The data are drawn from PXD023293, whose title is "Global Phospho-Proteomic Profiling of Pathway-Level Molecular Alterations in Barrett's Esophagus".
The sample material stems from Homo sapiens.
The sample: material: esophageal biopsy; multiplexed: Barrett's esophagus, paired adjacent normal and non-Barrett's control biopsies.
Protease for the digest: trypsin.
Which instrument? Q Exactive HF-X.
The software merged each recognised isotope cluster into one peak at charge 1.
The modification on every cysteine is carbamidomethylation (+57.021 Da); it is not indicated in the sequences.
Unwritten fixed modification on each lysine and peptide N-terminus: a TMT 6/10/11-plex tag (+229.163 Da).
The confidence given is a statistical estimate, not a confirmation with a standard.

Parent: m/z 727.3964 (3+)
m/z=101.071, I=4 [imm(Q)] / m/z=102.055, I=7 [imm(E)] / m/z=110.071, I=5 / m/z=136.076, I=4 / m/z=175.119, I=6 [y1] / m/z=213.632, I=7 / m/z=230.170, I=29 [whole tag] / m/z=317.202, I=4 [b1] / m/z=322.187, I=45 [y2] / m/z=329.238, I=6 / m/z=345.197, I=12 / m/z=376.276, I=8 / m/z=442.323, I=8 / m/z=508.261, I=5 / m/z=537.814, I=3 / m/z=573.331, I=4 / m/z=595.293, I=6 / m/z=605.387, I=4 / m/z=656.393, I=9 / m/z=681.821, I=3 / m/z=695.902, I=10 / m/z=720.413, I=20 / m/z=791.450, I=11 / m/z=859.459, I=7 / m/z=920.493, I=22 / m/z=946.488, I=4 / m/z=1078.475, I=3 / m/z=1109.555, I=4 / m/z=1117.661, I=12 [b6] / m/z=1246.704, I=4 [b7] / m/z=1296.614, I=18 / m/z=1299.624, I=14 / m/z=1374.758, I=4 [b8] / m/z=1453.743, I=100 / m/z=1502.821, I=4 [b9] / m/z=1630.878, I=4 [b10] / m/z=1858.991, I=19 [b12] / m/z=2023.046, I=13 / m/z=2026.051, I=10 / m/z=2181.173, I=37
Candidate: SLQSKDEQQQLDFR (0.99)
Molecular formula: C88[13C]8H156N24[15N]2O31
Precursor mass error: +1.6 ppm
Protein match: Inactive tyrosine-protein kinase 7 (PTK7, Q13308)
Position in protein: 831-844
Protein's organism: Homo sapiens
Neutral mass: 2179.167 Da
Order taken from the database: L2-D6, L11-D12